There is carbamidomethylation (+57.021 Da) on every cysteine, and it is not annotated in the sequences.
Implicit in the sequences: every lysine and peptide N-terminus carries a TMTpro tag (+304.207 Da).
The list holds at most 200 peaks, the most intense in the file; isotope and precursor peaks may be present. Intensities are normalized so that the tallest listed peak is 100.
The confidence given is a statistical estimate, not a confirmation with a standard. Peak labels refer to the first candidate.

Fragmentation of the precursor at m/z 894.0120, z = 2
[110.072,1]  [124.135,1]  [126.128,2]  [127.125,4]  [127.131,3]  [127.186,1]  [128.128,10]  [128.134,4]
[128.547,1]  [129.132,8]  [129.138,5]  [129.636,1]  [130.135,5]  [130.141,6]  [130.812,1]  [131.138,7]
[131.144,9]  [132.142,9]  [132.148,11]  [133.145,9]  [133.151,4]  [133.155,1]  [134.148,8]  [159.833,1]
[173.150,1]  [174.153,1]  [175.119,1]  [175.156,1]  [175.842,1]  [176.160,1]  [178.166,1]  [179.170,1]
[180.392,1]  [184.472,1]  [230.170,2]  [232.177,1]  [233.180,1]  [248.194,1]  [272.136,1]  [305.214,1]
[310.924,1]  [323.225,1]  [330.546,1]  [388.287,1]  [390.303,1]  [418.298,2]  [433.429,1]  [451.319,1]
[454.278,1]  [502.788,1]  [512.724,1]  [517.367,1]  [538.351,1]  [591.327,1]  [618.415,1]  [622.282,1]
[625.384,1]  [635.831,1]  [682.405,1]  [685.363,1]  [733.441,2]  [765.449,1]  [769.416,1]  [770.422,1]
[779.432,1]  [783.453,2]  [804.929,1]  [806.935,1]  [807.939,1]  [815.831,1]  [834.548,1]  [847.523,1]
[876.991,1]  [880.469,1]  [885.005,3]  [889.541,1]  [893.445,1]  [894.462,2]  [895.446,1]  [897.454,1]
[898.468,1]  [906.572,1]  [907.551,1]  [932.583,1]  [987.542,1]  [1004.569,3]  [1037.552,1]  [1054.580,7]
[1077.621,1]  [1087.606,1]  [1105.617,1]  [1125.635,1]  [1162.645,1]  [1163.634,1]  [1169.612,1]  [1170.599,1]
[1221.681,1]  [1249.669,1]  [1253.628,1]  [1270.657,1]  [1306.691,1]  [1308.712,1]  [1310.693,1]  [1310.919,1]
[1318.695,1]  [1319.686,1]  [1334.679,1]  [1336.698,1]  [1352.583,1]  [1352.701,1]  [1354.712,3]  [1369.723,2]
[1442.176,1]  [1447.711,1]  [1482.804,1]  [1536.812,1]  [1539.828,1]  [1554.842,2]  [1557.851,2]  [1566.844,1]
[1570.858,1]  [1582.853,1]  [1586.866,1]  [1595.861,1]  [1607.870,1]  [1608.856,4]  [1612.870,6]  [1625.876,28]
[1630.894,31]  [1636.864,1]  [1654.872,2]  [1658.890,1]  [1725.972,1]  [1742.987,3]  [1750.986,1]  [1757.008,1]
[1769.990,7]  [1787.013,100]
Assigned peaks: 126.128 reporter ion | 127.125 reporter ion | 127.131 reporter ion | 128.128 reporter ion | 128.134 reporter ion | 129.132 reporter ion | 129.138 reporter ion | 130.135 reporter ion | 130.141 reporter ion | 131.138 reporter ion | 131.144 reporter ion | 132.142 reporter ion | 132.148 reporter ion | 133.145 reporter ion | 133.151 reporter ion | 133.155 reporter ion | 134.148 reporter ion | 305.214 cleaved tag | 390.303 a1 | 418.298 b1 | 451.319 y1 | 502.788 b6^2+ | 517.367 b2 | 538.351 y2 | 618.415 b3 | 625.384 y3 | 635.831 y9^2+ | 682.405 y4 | 685.363 y10^2+ | 733.441 b4 | 765.449 y5-18 | 783.453 y5 | 880.469 y6-18 | 885.005 precursor-18^2+ | 889.541 b5 | 987.542 b6-17 | 1004.569 b6 | 1037.552 y7-17 | 1054.580 y7 | 1077.621 a7 | 1087.606 b7-18 | 1105.617 b7 | 1162.645 b8 | 1169.612 y8 | 1221.681 a9 | 1249.669 b9 | 1253.628 y9-17 | 1270.657 y9 | 1308.712 a10 | 1318.695 b10-18 | 1336.698 b10 | 1352.701 y10-17 | 1369.723 y10 | 1787.013 precursor
Call: IVTDRDTGSSK
Probability: 0.90
Other possibilities: none
PTMs: only the fixed ones; Matched intensity: 68%; Bonds covered: 10 of 10; Source protein: Nucleolin (NCL, A0A9F5ITY6); Protein positions: 568-578; Organism: Python bivittatus; Order not fixed by the main ion series: none

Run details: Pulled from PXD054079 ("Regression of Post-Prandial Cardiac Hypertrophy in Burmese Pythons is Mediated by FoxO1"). The sample is from Python bivittatus. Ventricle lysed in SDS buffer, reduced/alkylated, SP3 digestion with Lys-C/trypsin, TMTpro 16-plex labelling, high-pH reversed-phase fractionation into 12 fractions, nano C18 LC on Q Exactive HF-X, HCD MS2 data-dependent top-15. Conditions of this sample: material: heart ventricle tissue; mixed: pooled feeding timepoints (TMT multiplex). Digestion of the proteins employed trypsin. Data acquired on Q Exactive HF-X. Multiply charged fragments may be listed at their singly charged m/z, since the data were charge-deconvoluted.